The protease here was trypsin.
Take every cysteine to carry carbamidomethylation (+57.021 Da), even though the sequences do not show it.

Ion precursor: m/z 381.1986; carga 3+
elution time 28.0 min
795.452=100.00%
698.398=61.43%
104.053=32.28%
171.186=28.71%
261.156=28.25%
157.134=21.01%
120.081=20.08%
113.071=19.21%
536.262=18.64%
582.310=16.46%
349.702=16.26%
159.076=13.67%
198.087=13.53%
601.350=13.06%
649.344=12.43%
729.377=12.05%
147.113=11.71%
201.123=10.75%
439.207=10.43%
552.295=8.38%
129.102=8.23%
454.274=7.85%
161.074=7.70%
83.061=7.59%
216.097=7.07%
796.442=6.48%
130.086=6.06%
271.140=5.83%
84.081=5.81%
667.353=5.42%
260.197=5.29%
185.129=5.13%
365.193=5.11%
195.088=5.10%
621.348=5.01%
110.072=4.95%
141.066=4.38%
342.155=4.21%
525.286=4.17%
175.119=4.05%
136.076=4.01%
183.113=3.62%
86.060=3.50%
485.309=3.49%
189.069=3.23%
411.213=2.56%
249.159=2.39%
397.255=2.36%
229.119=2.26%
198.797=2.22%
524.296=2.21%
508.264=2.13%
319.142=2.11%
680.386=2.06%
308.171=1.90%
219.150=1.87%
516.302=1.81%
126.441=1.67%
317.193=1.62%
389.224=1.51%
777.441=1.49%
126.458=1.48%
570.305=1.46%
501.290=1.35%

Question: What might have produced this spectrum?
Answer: ASGMPPFGHIK (near certain, 99%)

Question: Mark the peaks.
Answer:
mz,ion
147.113,y1
260.197,y2
397.255,y3
454.274,y4
601.350,y5
698.398,y6
349.702,y6++
795.452,y7
159.076,b2
216.097,b3
129.102,y1-H2O
130.086,y1-NH3
141.066,b2-H2O
198.087,b3-H2O
161.074,int. GM-CO
189.069,int. GM
195.088,int. GH
308.171,int. GHI
342.155,int. FGH
439.207,int. PFGH
536.262,int. PPFGH
552.295,int. PFGHI
649.344,int. PPFGHI
84.081,K-NH3 immonium
104.053,M immonium
110.072,H immonium
120.081,F immonium

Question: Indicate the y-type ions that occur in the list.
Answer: y1, y2, y3, y4, y5, y6 and y7.

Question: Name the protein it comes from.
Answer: acetyl-CoA C-acetyltransferase (SMACR_04779, A0A8S9A127), residues 162 to 172.

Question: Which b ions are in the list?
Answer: b2 and b3.

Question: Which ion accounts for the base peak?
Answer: At m/z 795.452 the ion is y7, which denotes the last 7 residues (PPFGHIK), charge 1+.